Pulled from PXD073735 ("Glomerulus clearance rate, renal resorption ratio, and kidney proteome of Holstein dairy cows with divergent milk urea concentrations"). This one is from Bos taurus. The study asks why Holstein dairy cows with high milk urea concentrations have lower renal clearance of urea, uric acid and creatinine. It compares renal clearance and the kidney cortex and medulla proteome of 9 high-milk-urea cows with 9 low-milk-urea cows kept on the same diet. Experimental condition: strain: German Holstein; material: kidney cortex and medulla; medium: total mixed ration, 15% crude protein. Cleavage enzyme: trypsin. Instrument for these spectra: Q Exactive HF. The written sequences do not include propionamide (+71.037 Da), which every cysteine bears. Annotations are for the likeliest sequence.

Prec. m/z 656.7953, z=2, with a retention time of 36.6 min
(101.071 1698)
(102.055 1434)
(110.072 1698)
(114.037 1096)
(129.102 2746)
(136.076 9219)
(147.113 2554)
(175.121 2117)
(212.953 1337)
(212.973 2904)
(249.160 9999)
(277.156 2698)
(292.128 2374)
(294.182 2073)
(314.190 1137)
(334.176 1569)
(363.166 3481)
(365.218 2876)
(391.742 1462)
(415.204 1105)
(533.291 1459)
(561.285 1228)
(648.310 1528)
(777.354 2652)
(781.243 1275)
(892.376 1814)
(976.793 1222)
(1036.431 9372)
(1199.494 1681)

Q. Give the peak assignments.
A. y1+ +R (175.121), y4+ +LCA (533.291), y5+ +D (648.310), y6+ +E (777.354), y7+ +D (892.376), y9+ +GS (1036.431), y10+ +Y (1199.494), b2+ +IY (277.156), b3+ +G (334.176), a2+ (249.160), imm E (102.055), imm Y (136.076)

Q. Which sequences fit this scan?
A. IYGSDEDLCAR
Reliability: confident